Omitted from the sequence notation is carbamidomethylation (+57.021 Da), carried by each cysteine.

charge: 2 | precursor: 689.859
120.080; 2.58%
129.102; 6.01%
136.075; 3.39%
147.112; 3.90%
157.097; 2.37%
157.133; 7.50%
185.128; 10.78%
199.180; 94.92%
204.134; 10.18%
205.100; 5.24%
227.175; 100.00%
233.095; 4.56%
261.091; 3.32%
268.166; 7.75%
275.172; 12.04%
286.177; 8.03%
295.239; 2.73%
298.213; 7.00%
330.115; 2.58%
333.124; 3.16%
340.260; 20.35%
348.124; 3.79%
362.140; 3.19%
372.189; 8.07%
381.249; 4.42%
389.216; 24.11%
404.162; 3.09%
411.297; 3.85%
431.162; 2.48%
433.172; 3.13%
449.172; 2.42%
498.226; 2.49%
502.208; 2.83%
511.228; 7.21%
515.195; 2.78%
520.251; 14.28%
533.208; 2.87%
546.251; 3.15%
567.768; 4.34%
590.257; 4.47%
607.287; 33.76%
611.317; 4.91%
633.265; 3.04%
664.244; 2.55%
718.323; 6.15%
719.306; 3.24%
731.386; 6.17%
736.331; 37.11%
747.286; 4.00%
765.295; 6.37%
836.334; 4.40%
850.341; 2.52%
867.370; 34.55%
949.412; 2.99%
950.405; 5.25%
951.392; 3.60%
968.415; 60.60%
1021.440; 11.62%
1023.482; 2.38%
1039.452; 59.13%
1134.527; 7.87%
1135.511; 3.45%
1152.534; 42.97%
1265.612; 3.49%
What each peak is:
y1	147.112
y2	204.134
y3	275.172
y4	389.216
y5	520.251
y6	607.287
y7	736.331
y8	867.370
y9	968.415
y10	1039.452
y11	1152.534
y12	1265.612
b2	227.175
b3	340.260
b4	411.297
y1-H2O	129.102
y4-NH3	372.189
y6-NH3	590.257
y7-H2O	718.323
y7-NH3	719.306
y8-NH3	850.341
y9-H2O	950.405
y9-NH3	951.392
y10-H2O	1021.440
y10-H2O(2+)	511.228
y11-H2O	1134.527
y11-NH3	1135.511
y11-H2O(2+)	567.768
a2	199.180
internal LA-CO	157.133
internal LA	185.128
internal TM-CO	205.100
internal TM	233.095
internal ME	261.091
internal LAT-H2O	268.166
internal LAT	286.177
internal LLA	298.213
internal MES-H2O	330.115
internal SMN	333.124
internal MES	348.124
internal TME	362.140
internal SMNA	404.162
internal TMES	449.172
Likeliest peptide: LLLATMESMNAGK
P(correct): 99%
PTMs: none | Molecular formula: C58H103N15O19S2 | Calculated mass: 1377.6996 Da | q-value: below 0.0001 | Protein match: Aldehyde dehydrogenase, cytosolic 1 (Aldh1a7, O35945) | Residues: 101-113 | Neutral mass: 1377.703 Da | Residues the ladder does not order: none

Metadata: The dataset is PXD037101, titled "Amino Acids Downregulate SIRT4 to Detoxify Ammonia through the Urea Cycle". The sample analysed here came from Mus musculus. The study asks how amino acids regulate ammonia removal and shows that SIRT4 removes lysine carbamylation from ornithine transcarbamylase (OTC K307) to inactivate it. These two runs are carbamyl-lysine-enriched peptide analyses of mouse liver, used to screen for carbamylated proteins. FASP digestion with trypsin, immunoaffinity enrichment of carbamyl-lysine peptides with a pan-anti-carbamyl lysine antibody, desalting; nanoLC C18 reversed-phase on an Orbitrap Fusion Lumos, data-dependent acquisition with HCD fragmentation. Digestion enzyme: trypsin. Note that the data were acquired on Orbitrap Fusion Lumos with HCD fragmentation.